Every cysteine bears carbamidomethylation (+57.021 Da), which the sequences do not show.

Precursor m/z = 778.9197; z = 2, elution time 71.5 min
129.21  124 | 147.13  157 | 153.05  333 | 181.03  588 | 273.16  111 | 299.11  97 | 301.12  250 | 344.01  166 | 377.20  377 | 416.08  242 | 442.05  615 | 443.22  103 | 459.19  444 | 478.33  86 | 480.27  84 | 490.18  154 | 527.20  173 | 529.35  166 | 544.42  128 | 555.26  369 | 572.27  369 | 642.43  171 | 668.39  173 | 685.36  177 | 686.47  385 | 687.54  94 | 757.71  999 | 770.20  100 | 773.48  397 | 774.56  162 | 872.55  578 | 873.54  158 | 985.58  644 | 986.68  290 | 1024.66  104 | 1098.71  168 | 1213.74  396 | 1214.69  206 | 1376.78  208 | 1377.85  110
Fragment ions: 985.58: y9, 181.03: b1, 872.55: y8, 459.19: b3, 773.48: y7, 1213.74: y11, 686.47: y6, 377.20: y3, 572.27: b4, 153.05: a1, 986.68: y9 isotope, 1376.78: y12, 1214.69: y11 isotope, 685.36: b5, 668.39: y6-18, 1098.71: y10, 344.01: b2 or y6(2+), 774.56: y7 isotope, 873.54: y8 isotope, 147.13: y1, 490.18: y4, 544.42: a4, 129.21: y1-18, 1377.85: y12 isotope, 770.20: p-18(2+), 687.54: y6 isotope
Top candidate: [+43.0058]-HYDIIVSPVITEK (fairly confident)
Modified residues: carbamylation on the N-terminus; Formula: C71H113N17O22; Calculated mass: 1555.8246 Da; Error: +0.2 ppm; Bond coverage: 10 of 12; From protein: Large ribosomal subunit protein uL23 (rplW, A9W4Q3); Residues: 7-19; Taxon: Methylorubrum extorquens; Precursor neutral mass: 1555.825 Da; Residues whose order the peaks leave open: P8-V9, T11-E12

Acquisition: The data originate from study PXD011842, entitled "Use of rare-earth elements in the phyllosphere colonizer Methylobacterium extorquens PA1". This one is from Methylorubrum extorquens PA1. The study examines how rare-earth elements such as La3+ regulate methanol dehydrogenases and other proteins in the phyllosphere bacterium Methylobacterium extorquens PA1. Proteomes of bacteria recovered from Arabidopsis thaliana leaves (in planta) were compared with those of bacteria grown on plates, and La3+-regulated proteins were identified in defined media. Conditions of this sample: strain: PA1; material: bacterial cells. Proteolysis: trypsin. Data were collected with HCD fragmentation on Orbitrap Fusion. The fragment scans are low resolution (about ±0.5 m/z).